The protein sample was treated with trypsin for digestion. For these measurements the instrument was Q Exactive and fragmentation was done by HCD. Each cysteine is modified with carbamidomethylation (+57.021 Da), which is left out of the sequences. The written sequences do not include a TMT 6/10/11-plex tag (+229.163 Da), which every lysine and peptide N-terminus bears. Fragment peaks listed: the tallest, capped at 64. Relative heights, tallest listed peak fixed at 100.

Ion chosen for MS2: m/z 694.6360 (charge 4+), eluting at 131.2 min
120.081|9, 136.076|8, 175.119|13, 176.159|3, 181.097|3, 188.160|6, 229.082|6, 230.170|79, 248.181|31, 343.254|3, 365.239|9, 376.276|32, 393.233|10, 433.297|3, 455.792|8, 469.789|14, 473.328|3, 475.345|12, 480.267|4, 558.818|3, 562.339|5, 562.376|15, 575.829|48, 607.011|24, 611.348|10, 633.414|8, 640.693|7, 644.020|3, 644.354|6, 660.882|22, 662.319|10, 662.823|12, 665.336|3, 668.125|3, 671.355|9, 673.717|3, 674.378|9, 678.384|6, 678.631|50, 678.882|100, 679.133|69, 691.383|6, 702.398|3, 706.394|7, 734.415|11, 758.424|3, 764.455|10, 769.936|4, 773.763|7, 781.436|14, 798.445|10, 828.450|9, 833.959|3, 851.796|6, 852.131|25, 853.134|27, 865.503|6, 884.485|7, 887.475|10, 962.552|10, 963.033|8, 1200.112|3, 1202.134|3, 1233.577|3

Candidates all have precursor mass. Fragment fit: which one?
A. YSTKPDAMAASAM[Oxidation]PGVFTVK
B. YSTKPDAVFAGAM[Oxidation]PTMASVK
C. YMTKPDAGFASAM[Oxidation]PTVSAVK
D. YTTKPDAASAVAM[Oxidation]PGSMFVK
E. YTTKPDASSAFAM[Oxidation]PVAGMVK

B, which is YSTKPDAVFAGAM[Oxidation]PTMASVK.

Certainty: 90%
Annotated peaks: 120.081 [Imm-F], 136.076 [Imm-Y], 230.170 [whole tag], 365.239 [a1], 376.276 [y1], 393.233 [b1], 469.789 [b4++], 475.345 [y2], 480.267 [b2], 562.376 [y3], 575.829 [b6++], 611.348 [b7++], 633.414 [y4], 660.882 [b8++], 678.631 [precursor-CH4SO++++], 678.882 [precursor-CH4SO++++ M+1], 679.133 [precursor-CH4SO++++ M+2], 734.415 [b9++], 764.455 [y5], 769.936 [b10++], 798.445 [b11++], 833.959 [b12++], 865.503 [y6], 962.552 [y7]